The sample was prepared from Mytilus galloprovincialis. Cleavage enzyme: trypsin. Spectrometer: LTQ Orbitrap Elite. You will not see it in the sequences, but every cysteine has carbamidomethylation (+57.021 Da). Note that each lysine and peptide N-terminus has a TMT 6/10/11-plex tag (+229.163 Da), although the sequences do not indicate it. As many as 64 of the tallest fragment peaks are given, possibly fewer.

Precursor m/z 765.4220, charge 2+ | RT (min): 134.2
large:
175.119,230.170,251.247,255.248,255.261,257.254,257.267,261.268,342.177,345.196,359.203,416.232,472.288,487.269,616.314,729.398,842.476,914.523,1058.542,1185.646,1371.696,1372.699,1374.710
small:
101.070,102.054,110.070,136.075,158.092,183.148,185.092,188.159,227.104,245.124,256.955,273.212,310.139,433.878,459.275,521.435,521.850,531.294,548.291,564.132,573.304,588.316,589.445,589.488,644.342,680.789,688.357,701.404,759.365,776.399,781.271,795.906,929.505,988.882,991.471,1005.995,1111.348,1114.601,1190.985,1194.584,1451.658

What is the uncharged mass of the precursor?
Computed: 1528.829 Da. Method: (m/z − 1.00728) × 2.

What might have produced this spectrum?
- DAAELISELPSR (confidence 0.99)

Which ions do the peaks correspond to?
y1+ = 175.119, y3+ = 359.203, y4+ = 472.288, y6+ = 688.357, y8+ = 914.523, y10+ = 1114.601, y11+ = 1185.646, b1+ = 345.196, b2+ = 416.232, b3+ = 487.269, b4+ = 616.314, b5+ = 729.398, b6+ = 842.476, b7+ = 929.505, b8+ = 1058.542, y1-NH3+ = 158.092, y2-NH3+ = 245.124, y3-NH3+ = 342.177, a3+ = 459.275, a4+ = 588.316, a5+ = 701.404, E immonium = 102.054, cleaved tag = 230.170

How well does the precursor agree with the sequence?
The calculated m/z is 765.4223, so the error is -0.3 ppm.